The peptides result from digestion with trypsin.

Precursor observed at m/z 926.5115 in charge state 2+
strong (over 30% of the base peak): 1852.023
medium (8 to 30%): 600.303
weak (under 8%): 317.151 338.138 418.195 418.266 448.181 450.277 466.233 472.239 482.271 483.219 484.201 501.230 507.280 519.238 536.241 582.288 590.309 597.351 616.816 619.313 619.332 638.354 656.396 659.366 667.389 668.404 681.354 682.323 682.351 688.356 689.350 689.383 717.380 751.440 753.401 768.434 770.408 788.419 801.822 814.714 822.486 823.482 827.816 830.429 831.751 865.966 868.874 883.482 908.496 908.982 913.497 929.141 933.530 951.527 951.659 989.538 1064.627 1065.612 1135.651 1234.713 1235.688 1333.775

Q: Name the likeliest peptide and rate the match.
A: STQTTVVAIEALTSFRK
Confidence: almost certain

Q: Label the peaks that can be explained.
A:
p	1852.023
b6-H2O	600.303
b5-H2O	501.230
y15-H2O(2+)	823.482
y9	1064.627
y7	822.486
y8	951.527
b5	519.238
y10	1135.651
b8-H2O	770.408
y12(2+)	667.389
b3	317.151
y11	1234.713
y14(2+)	768.434
a7	689.383
b9-H2O	883.482
y8-H2O	933.530
y6	751.440
b8	788.419
y12	1333.775
y5	638.354
b4	418.195
b7	717.380
y3	450.277

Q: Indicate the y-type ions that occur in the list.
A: y3, y5, y6, y7, y8, y9, y10, y11, y12 and y14.